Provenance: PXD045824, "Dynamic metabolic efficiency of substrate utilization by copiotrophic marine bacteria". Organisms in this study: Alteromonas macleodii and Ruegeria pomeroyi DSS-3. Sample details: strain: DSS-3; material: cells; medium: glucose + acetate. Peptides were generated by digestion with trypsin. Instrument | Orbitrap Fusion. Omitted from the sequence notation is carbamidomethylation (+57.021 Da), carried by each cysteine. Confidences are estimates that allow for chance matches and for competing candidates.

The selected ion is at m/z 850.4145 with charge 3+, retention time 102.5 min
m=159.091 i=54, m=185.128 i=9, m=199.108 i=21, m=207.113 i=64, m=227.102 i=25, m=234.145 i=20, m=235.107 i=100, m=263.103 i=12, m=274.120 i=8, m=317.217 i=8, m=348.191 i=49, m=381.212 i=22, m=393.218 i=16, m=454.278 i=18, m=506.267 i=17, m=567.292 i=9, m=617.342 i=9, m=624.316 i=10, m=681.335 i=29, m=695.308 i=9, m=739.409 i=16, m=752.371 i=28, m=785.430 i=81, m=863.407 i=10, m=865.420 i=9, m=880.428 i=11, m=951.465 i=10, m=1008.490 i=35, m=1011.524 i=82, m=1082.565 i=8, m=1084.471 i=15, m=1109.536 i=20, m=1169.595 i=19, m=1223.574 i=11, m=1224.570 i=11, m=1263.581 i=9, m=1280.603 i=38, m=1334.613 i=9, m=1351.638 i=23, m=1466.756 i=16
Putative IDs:
1. EKVDPDANIIVGSTLDTSMEGAMR, weak
Ions assigned: no assignments
Probably mixed in: SFLAGNTGAQAGGWFSK [z=2] - 234.15 y2 | 235.11 b2 | 348.19 b3 | 381.21 y3 | 567.29 y4 | 624.32 y5 | 681.34 y6 | 752.37 y7 | 880.43 y8 | 951.47 y9 | 1008.49 y10 | 1109.54 y11 | 1223.57 y12 | 1280.60 y13 | 1351.64 y14